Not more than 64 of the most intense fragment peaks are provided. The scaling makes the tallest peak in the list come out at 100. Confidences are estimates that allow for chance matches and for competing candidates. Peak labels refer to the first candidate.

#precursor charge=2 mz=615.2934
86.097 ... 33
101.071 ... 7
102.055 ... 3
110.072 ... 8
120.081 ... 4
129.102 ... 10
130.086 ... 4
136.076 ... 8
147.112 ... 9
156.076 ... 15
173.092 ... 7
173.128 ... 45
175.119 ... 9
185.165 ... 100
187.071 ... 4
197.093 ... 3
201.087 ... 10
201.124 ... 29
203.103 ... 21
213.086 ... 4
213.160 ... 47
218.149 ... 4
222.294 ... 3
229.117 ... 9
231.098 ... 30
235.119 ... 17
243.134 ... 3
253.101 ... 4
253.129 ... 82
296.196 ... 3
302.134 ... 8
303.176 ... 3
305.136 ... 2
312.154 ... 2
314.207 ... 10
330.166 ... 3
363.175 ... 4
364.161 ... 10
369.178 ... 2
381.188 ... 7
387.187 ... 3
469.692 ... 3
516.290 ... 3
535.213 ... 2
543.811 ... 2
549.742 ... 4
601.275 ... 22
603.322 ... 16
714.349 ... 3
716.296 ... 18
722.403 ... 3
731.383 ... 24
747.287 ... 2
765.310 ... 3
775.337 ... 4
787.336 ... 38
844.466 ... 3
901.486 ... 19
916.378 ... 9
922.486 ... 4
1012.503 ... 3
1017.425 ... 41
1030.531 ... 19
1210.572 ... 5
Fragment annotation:
m/z 156.076: y1 +H
m/z 253.129: y2 +P
m/z 381.188: y3 +Q
m/z 601.275: y5 +GY
m/z 716.296: y6 +D
m/z 787.336: y7 +A
m/z 916.378: y8 +E
m/z 1017.425: y9 +T
m/z 213.160: b2 +LV
m/z 314.207: b3 +T
m/z 235.119: y2-18
m/z 363.175: y3-18
m/z 364.161: y3-17
m/z 549.742: y10-18^2
m/z 296.196: b3-18
m/z 185.165: a2
m/z 173.092: int(EA-28)
m/z 173.128: int(VT-28)
m/z 187.071: int(AD)
m/z 201.087: int(EA)
m/z 201.124: int(VT)
m/z 203.103: int(TE-28)
m/z 213.086: int(TE-18)
m/z 231.098: int(TE)
m/z 302.134: int(TEA)
m/z 312.154: int(VTE-18)
m/z 330.166: int(VTE)
m/z 86.097: Imm-L/I
m/z 101.071: Imm-Q
m/z 102.055: Imm-E
m/z 110.072: Imm-H
m/z 136.076: Imm-Y
Likeliest peptide: LVTEADGYQPH (confidence 99%)
Chemical formula: C54H80N14O19; Matched intensity: 78%; Backbone bonds with an ion: 8 of 10; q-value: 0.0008; Observed mass: 1228.572 Da; Residues the ladder does not order: L1-V2, G7-Y8

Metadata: Taxon: Arabidopsis thaliana. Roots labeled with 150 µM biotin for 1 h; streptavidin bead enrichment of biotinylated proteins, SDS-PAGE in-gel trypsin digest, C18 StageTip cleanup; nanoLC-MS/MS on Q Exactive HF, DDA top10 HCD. The sample: strain: Col-0; material: root; treatment: biotin 150 µM, 1 h; extract: streptavidin pull-down of biotinylated proteins. Peptides were generated by digestion with trypsin. Source instrument: Q Exactive HF. The software merged each recognised isotope cluster into one peak at charge 1.